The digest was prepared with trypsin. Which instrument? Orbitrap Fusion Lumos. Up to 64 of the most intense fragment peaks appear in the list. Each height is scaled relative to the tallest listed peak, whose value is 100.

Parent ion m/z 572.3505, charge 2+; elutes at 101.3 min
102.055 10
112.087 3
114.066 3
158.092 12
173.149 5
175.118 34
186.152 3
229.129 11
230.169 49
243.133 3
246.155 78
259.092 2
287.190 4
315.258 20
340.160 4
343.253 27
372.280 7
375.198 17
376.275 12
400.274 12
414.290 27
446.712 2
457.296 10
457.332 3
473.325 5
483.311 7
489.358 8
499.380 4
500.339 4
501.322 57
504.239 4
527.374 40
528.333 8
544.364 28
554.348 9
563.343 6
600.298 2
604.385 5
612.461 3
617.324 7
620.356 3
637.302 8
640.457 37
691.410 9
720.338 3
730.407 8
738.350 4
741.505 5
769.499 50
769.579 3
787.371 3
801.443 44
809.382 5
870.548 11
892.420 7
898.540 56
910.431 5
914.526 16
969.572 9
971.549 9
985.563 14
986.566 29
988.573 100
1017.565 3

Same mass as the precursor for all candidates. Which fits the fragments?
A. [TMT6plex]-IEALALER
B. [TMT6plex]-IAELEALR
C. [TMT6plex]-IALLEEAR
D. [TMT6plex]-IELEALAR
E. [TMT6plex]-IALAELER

Candidate C. b and y ion matches: 4 for A, 6 for B, 14 for C, 6 for D and 8 for E.

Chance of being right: 99%
Fragment annotation: 102.055 is E immonium, 112.087 is R-NH3 immonium, 158.092 is y1-NH3, 175.118 is y1, 229.129 is y2-NH3, 230.169 is whole tag, 243.133 is internal-LE, 246.155 is y2, 259.092 is internal-EE, 315.258 is a1, 343.253 is b1, 375.198 is y3, 414.290 is b2, 499.380 is a3, 504.239 is y4, 527.374 is b3, 563.343 is precursor-H2O^2, 600.298 is y5-NH3, 612.461 is a4, 617.324 is y5, 640.457 is b4, 730.407 is y6, 741.505 is a5, 769.499 is b5, 801.443 is y7, 870.548 is a6, 898.540 is b6, 969.572 is b7
Apparently also in the isolation window: [TMT6plex]-DYETATLSDIK[TMT6plex]/3 at m/z 571.98, with 376.275 is y1, 489.358 is y2, 604.385 is y3, 637.302 is b3, 738.350 is b4, 809.382 is b5, 910.431 is b6